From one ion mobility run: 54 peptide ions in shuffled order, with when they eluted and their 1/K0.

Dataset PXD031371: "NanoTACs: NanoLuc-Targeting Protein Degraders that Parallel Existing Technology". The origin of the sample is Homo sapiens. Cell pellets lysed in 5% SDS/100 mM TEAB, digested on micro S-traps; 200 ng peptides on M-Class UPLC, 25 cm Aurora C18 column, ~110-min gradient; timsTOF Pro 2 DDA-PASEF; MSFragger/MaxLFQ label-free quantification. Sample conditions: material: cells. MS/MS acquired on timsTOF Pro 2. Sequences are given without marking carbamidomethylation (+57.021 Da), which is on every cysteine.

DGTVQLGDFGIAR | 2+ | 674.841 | 86.0 min | 0.941
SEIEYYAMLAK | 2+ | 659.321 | 82.3 min | 0.940
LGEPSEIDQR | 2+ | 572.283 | 44.4 min | 0.854
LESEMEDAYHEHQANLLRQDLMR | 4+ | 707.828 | 75.9 min | 0.925
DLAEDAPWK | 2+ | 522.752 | 68.4 min | 0.820
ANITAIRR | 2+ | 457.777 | 14.6 min | 0.796
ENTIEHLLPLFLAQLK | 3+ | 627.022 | 111.7 min | 0.885
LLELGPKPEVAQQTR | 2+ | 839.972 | 59.5 min | 1.067
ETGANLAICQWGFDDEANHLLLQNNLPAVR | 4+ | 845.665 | 106.0 min | 0.993
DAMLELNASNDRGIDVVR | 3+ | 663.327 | 80.3 min | 0.879
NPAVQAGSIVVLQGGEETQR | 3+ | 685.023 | 74.1 min | 0.966
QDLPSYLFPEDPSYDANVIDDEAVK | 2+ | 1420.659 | 104.3 min | 1.355
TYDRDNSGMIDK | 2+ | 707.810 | 34.7 min | 0.959
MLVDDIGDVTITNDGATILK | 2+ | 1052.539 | 101.1 min | 1.217
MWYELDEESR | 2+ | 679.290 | 74.6 min | 0.932
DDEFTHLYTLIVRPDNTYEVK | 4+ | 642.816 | 101.3 min | 0.860
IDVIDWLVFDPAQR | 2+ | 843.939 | 112.8 min | 1.042
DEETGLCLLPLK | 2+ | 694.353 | 94.4 min | 0.956
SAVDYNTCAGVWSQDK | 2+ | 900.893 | 65.1 min | 1.075
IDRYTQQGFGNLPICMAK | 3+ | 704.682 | 81.7 min | 0.866
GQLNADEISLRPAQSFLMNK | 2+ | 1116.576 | 90.5 min | 1.251
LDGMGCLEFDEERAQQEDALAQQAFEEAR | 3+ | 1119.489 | 101.0 min | 1.069
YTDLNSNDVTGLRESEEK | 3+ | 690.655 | 56.9 min | 0.917
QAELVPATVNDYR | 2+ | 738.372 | 65.9 min | 0.996
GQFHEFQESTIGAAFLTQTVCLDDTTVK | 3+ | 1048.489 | 102.6 min | 1.222
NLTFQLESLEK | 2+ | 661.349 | 86.8 min | 0.940
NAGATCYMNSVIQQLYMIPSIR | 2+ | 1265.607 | 111.8 min | 1.259
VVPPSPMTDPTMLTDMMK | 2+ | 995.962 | 101.7 min | 1.163
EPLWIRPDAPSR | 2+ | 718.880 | 62.5 min | 0.969
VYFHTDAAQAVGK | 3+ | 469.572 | 49.4 min | 0.762
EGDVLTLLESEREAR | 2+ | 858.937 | 85.2 min | 1.113
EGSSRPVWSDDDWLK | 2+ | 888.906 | 80.3 min | 1.076
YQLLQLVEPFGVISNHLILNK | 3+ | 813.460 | 111.9 min | 1.009
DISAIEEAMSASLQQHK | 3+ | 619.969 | 95.5 min | 0.895
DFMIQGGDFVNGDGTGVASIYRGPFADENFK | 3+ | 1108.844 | 105.4 min | 1.039
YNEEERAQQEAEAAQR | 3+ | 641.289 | 44.4 min | 0.880
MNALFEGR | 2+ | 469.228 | 53.4 min | 0.784
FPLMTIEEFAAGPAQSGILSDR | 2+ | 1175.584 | 109.9 min | 1.245
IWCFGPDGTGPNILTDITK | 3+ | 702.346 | 106.7 min | 0.853
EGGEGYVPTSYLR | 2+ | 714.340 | 70.2 min | 0.955
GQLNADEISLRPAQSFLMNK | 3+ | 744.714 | 90.5 min | 0.898
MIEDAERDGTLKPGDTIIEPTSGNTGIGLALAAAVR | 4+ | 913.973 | 97.9 min | 1.088
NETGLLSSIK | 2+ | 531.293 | 62.1 min | 0.850
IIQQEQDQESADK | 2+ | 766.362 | 33.1 min | 0.975
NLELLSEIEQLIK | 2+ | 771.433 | 116.0 min | 1.007
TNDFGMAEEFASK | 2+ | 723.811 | 77.7 min | 0.965
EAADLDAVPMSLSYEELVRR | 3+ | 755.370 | 95.9 min | 0.974
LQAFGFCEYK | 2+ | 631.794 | 75.5 min | 0.921
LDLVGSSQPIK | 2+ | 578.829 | 62.3 min | 0.907
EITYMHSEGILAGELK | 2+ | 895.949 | 80.9 min | 1.104
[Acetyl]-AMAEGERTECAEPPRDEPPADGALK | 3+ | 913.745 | 61.1 min | 0.990
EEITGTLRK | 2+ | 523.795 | 34.1 min | 0.830
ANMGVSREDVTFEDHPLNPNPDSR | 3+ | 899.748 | 66.6 min | 1.002
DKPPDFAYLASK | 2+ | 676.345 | 64.7 min | 0.939